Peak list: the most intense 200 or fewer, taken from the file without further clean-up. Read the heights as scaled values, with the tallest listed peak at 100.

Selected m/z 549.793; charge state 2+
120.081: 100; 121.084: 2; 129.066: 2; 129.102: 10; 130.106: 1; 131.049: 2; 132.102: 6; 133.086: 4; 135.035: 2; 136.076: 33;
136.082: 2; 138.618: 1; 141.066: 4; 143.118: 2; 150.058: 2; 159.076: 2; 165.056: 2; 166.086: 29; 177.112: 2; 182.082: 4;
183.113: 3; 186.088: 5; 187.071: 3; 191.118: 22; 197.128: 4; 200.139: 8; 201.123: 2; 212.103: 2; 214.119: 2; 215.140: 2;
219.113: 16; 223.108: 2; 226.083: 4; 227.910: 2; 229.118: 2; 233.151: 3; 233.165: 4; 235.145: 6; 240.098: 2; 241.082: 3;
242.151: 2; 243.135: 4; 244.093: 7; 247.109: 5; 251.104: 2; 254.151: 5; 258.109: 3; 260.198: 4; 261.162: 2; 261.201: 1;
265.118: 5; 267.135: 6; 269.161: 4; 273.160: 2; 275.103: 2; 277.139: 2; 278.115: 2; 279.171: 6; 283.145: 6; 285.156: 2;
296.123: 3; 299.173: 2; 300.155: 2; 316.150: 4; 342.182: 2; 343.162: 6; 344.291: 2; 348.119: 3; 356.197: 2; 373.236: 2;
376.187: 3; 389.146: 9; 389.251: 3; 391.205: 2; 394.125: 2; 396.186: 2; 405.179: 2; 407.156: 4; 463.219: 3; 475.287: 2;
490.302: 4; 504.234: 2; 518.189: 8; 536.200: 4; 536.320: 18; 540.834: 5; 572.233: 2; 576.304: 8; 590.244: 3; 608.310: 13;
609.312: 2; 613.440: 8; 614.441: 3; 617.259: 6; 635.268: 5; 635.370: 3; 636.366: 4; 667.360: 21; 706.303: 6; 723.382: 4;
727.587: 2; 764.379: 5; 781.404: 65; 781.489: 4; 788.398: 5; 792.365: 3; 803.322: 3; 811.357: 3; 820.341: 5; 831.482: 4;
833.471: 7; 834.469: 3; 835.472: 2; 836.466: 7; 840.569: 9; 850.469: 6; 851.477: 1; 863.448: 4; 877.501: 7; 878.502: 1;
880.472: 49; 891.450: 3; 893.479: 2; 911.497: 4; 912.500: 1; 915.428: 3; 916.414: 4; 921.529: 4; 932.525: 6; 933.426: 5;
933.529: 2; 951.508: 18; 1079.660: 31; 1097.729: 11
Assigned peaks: 132.102 y1+, 233.151 y2+, 389.251 y3+, 536.320 y4+, 667.360 y5+, 781.404 y6+, 391.205 y6++, 880.472 y7+, 951.508 y8+, 219.113 b2+, 215.140 y2-H2O+, 764.379 y6-NH3+, 863.448 y7-NH3+, 191.118 a2+, 214.119 int(VN), 285.156 int(AVN), 120.081 immonium F, 121.084 immonium F 13C
Suggested sequence: FAVNMFRTL (prob. 99%)
Formula: C51H79N13O12S
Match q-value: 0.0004
Protein's organism: Homo sapiens
Order not fixed by the main ion series: none

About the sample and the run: organism=Homo sapiens. Conditions of this sample: material: primary tumor tissue (large intestine); clinical group: colorectal adenocarcinoma; extract: HLA class I peptides (W6/32 immunoprecipitation). The analysis was done without digesting the sample with a protease. Acquired on Orbitrap Ascend.